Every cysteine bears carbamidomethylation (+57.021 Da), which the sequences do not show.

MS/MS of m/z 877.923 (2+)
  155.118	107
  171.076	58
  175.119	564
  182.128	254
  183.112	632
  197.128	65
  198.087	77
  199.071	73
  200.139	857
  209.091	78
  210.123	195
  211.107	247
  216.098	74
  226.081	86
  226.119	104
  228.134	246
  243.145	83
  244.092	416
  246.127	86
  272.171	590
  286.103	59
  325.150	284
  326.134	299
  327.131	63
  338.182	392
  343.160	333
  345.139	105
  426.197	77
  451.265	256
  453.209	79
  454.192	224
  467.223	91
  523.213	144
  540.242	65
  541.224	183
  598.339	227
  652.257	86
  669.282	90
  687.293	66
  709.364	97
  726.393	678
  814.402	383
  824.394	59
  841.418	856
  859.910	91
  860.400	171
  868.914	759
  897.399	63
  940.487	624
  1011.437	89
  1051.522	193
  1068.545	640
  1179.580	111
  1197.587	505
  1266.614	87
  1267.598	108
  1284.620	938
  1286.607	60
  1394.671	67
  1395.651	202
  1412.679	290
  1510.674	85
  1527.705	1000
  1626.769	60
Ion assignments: {"175.119": "y1", "198.087": "int(QS-H2O)", "200.139": "a2", "210.123": "b2-H2O", "211.107": "b2-NH3", "216.098": "int(QS)", "228.134": "b2", "244.092": "int(DQ)", "325.150": "b3-H2O", "326.134": "b3-NH3", "327.131": "int(QSE-H2O)", "338.182": "y2", "343.160": "b3", "345.139": "int(QSE)", "451.265": "y3", "453.209": "b4-H2O", "454.192": "b4-NH3", "540.242": "b5-H2O", "541.224": "b5-NH3", "598.339": "y4", "669.282": "b6-H2O", "687.293": "b6", "709.364": "y5-NH3", "726.393": "y5", "824.394": "y6-NH3", "841.418": "y6", "868.914": "prec-H2O(2+)", "897.399": "b8-NH3", "940.487": "y7", "1011.437": "b9-H2O", "1051.522": "y8-NH3", "1068.545": "y8", "1179.580": "y9-H2O", "1197.587": "y9", "1266.614": "y10-H2O", "1267.598": "y10-NH3", "1284.620": "y10", "1394.671": "y11-H2O", "1395.651": "y11-NH3", "1412.679": "y11", "1510.674": "y12-NH3", "1527.705": "y12", "1626.769": "y13"}
Peptide candidates: {"QVDQSEQVDQFLYR": 0.99}
Chemical formula: C76H115N21O27 | Monoisotopic mass: 1753.8271 Da | Backbone bonds with an ion: 13 of 13 | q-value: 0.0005

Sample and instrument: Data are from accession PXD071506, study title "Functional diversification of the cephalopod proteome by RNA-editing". The study's record names Homo sapiens and Doryteuthis pealeii. Digestion: trypsin. Instrument: Orbitrap Exploris 480; fragmentation: HCD.